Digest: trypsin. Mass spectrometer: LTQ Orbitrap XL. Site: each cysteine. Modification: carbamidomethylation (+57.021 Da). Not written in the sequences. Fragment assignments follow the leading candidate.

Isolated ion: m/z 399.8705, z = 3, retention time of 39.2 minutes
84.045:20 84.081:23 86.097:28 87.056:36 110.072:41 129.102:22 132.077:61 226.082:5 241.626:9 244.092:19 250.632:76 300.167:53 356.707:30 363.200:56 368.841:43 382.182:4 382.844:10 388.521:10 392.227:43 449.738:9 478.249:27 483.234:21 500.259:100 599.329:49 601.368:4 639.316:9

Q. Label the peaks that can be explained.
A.
mz,ion
84.045,Q-NH3 immonium
86.097,L/I immonium
87.056,a1
110.072,H immonium
226.082,b2-NH3
241.626,y4-H2O^2
244.092,internal GDA
250.632,y4^2
300.167,y5^2
356.707,y6^2
363.200,y3
392.227,y7^2
449.738,y8^2
478.249,y9^2
483.234,y4-NH3
500.259,y4
599.329,y5

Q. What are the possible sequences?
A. NQGDALVHSTR
Estimated probability: 99%

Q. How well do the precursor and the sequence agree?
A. With a calculated m/z of 399.8705, the error comes to -0.1 ppm.

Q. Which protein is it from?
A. Chaperone protein DnaK (dnaK, Q88DU2), residues 537 to 547.

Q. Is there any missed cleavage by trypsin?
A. There are none.